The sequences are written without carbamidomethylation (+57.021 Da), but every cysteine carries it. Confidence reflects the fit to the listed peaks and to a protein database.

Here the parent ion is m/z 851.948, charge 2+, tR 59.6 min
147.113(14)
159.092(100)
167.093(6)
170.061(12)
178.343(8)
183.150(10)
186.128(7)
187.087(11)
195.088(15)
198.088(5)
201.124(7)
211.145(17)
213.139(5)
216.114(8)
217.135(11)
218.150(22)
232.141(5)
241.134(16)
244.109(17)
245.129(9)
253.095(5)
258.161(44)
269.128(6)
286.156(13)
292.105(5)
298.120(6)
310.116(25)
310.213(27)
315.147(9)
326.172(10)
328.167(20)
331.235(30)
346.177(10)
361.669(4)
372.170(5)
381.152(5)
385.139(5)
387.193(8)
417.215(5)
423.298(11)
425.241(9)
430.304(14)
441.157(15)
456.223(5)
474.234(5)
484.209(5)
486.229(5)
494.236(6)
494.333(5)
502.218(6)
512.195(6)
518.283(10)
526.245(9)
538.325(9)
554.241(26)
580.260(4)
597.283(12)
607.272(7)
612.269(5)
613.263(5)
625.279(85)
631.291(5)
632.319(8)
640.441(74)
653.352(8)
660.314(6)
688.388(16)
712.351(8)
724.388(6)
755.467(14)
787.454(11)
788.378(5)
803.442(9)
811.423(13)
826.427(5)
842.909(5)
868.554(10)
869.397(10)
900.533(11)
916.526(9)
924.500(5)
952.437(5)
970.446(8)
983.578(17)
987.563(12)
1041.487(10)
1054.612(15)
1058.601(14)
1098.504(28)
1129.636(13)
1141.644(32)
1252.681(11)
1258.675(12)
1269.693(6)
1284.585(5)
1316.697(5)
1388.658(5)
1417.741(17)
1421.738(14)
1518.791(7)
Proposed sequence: WVTDSDVIVGILEEK [99%]
Mods: none; Calculated monoisotopic mass: 1701.8825 Da; Share of listed intensity explained: 19%; Source protein: Glutathione S-transferase DHAR1, mitochondrial (DHAR1, Q9FWR4); Taxon: Arabidopsis thaliana; Precursor neutral mass: 1701.881 Da
Peak identities: y1 147.113, imm(W) 159.092, a2 258.161, b2 286.156, y4 518.283, y6 688.388, y7 787.454, y8 900.533, y12 1316.697, y13 1417.741
Likely interfering peptide: GHDMLAPFTAGWQSADLDPLVIAK [z=3] - b2 195.088, y2 218.150, b3 310.116, y3 331.235, y4 430.304, b4 441.157, b5 554.241, b6 625.279, y6 640.441, y7 755.467, y8 868.554, b8 869.397, b9 970.446, y9 983.578, b10 1041.487, y10 1054.612, b11 1098.504, y11 1141.644, b12 1284.585

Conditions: This sample is of Arabidopsis thaliana origin. The sample: material: whole seedlings; time: 11 days old. Proteins were digested with trypsin. Spectra were acquired by HCD fragmentation; the instrument was Orbitrap Fusion Lumos.